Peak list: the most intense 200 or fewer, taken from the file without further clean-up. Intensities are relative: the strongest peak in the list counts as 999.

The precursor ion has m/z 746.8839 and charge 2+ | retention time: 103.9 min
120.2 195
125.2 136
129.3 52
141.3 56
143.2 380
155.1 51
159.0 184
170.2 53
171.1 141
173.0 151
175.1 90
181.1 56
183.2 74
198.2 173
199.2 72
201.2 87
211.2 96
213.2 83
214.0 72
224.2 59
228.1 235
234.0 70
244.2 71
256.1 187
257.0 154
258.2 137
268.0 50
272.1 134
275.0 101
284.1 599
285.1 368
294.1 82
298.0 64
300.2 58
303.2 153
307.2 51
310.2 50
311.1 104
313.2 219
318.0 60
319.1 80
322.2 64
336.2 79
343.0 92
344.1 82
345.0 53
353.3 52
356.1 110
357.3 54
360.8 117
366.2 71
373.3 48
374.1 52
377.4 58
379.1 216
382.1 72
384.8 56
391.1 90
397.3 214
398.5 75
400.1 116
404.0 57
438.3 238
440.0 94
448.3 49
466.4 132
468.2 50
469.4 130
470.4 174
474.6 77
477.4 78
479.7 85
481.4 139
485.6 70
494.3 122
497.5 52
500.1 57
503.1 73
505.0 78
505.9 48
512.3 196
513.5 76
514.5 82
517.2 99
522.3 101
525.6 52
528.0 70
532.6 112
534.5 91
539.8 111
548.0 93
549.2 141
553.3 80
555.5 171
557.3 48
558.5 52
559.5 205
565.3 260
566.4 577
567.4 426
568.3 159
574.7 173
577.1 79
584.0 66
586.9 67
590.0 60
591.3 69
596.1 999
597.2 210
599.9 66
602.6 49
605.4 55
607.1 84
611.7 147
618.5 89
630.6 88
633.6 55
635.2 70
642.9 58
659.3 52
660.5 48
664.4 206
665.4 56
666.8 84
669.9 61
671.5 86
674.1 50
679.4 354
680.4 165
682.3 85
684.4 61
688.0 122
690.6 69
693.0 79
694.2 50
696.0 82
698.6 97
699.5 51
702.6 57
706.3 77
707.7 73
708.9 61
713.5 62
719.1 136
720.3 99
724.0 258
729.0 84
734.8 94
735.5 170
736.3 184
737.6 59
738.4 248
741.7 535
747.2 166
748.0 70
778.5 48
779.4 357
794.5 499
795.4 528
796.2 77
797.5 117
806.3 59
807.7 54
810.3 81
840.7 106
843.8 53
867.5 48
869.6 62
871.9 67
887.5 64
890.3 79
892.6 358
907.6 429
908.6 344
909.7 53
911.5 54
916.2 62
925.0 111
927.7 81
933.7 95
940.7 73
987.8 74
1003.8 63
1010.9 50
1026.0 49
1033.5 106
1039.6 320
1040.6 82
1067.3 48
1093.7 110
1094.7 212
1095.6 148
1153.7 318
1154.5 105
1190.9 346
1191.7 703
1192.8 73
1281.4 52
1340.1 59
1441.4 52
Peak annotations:
175.1,y1 +R
322.2,y2 +F
469.4,y3 +F
566.4,y4 +P
679.4,y5 +L
794.5,y6 +D
907.6,y7 +L
1093.7,y8 +W
1190.9,y9 +P
596.1,y9^2+
303.2,b4
400.1,b5 +P
198.2,b3-H2O
1153.7,b11-H2O
120.2,imm. F
680.4,y5 M+1
1154.5,b11-H2O M+1
Peptide: ASGSPWLDLPFFR 99%
PTMs: none; Molecular formula: C72H101N17O18; Theoretical neutral mass: 1491.7510 Da; Precursor mass error: +1.5 ppm; Intensity explained: 19%; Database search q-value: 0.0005; Organism: Methylorubrum extorquens

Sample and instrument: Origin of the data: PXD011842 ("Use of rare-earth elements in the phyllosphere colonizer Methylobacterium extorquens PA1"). The sample analysed here came from Methylorubrum extorquens PA1. Sample conditions: strain: PA1; material: bacterial cells; setting: in planta (Arabidopsis thaliana phyllosphere). The proteins were cleaved with trypsin. Precursors were fragmented using HCD; instrument: Orbitrap Fusion. Fragment masses are of low resolution, good to about 0.5 m/z.